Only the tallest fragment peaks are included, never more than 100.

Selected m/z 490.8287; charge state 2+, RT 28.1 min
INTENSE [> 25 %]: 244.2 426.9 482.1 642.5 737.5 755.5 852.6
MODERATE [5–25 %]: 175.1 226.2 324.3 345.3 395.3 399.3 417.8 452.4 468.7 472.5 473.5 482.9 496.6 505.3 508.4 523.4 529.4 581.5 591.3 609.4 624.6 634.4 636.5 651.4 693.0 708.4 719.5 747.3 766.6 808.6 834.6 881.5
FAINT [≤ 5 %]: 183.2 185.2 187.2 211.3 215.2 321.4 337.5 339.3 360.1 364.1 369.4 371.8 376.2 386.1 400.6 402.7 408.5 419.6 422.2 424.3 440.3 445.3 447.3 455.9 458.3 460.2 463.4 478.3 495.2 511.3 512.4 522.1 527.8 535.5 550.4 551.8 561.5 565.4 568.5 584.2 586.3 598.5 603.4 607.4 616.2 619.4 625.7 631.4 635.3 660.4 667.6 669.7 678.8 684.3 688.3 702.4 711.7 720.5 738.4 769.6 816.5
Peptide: KPLIALTPK, 99%
PTMs: none
Monoisotopic mass: 979.6430 Da
Matched intensity: 52%
Bonds covered: 8 of 8
Precursor neutral mass: 979.643 Da
Order taken from the database: none
Fragment annotation: 226.2 is b2, 244.2 is y2, 339.3 is b3, 345.3 is y3, 417.8 is b8 2+ or y8-H2O 2+, 426.9 is y8 2+, 440.3 is y4-H2O, 452.4 is b4, 458.3 is y4, 482.1 is prec-H2O 2+, 523.4 is b5, 529.4 is y5, 619.4 is b6-NH3, 636.5 is b6, 642.5 is y6, 719.5 is b7-H2O, 737.5 is b7, 738.4 is b7 isotope, 755.5 is y7, 834.6 is b8, 852.6 is y8

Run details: Sample details: run type: fraction series; organism: Candidatus Nanohaloarchaeum antarcticus with Halorubrum lacusprofundi (enrichment co-culture); material: cells (whole cell protein extract); extract: SDS-PAGE gel slice, in-gel trypsin digest; fraction: gel slice 95-175 kDa. The proteins were cleaved with trypsin. Recorded on Orbitrap Fusion Lumos. Low-resolution MS/MS; allow 0.5 m/z on fragment masses.